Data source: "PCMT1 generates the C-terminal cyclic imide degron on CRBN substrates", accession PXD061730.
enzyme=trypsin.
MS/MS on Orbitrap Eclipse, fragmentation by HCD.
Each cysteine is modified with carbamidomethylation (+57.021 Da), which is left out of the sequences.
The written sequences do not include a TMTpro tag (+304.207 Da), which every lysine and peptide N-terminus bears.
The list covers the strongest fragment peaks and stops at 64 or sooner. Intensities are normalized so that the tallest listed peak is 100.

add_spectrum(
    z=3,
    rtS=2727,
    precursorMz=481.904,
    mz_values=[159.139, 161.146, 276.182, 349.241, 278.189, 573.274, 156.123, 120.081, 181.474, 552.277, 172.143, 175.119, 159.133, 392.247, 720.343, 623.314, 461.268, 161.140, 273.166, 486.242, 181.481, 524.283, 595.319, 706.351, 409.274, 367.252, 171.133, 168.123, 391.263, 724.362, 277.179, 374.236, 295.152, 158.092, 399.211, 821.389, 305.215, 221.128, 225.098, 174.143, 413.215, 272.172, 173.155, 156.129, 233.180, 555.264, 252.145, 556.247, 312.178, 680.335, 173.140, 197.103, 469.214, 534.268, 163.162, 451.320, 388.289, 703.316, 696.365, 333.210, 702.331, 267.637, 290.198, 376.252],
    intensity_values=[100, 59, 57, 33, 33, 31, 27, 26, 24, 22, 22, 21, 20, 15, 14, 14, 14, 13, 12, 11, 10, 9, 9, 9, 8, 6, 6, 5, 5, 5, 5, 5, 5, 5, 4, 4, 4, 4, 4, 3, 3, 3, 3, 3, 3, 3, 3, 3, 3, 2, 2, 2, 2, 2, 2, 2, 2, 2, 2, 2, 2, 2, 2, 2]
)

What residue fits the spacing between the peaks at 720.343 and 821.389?
Here the gap is 101.046, a match for threonine (T) with its residue mass of 101.048.

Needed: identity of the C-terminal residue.
R (arginine).

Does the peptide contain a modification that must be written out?
No, nothing to report.

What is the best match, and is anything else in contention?
SCATFSSSHR - very high, 99%

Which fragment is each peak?
120.081 imm F, 158.092 y1-NH3, 175.119 y1, 295.152 y2-NH3, 305.215 whole tag, 312.178 y2, 392.247 b1, 399.211 y3, 469.214 y4-NH3, 486.242 y4, 524.283 a2, 534.268 b2-H2O, 552.277 b2, 555.264 y5-H2O, 556.247 y5-NH3, 573.274 y5, 595.319 a3, 623.314 b3, 696.365 a4, 702.331 y6-H2O, 703.316 y6-NH3, 706.351 b4-H2O, 720.343 y6, 724.362 b4, 821.389 y7

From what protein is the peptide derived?
Protein transport protein Sec31A (SEC31A, O94979, Homo sapiens), residues 59 to 68 (other genes whose proteins hold it: 1).